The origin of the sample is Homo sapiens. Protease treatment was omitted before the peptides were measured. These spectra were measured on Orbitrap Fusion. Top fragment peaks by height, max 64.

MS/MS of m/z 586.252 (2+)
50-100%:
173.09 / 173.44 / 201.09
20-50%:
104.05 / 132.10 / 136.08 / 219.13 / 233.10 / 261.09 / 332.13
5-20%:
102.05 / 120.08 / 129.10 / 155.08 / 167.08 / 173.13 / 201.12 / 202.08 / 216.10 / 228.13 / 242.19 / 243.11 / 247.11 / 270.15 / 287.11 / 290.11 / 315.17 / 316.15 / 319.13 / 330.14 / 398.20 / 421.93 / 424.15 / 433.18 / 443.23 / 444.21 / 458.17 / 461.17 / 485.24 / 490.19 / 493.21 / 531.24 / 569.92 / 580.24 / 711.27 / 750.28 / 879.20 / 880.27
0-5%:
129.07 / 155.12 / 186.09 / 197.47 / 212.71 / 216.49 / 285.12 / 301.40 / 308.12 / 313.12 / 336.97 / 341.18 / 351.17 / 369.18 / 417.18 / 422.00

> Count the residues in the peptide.
11 amino acid residues.

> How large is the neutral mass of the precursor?
M = (m/z − 1.00728) × 2 = 1170.489 Da.

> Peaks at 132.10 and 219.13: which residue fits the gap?
The residue matching the gap of 87.03 is serine (S), residue mass 87.03.

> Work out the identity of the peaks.
132.10 (y1), 219.13 (y2), 201.09 (b2), 332.13 (b3), 461.17 (b4), 711.27 (b6), 201.12 (y2-H2O), 315.17 (y3-H2O), 316.15 (y3-NH3), 443.23 (y5-H2O), 444.21 (y5-NH3), 531.24 (y6-NH3), 750.28 (b7-H2O), 173.09 (a2), 433.18 (a4), 129.07 (internal GA), 186.09 (internal AN), 202.08 (internal NS), 216.10 (internal SGA), 233.10 (internal EM-CO), 243.11 (internal GAN), 261.09 (internal EM), 290.11 (internal YSG-H2O), 308.12 (internal YSG), 330.14 (internal SGAN), 424.15 (internal MEY), 102.05 (immonium E), 104.05 (immonium M), 136.08 (immonium Y)

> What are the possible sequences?
AEMEYSGANSI
Certainty: 99%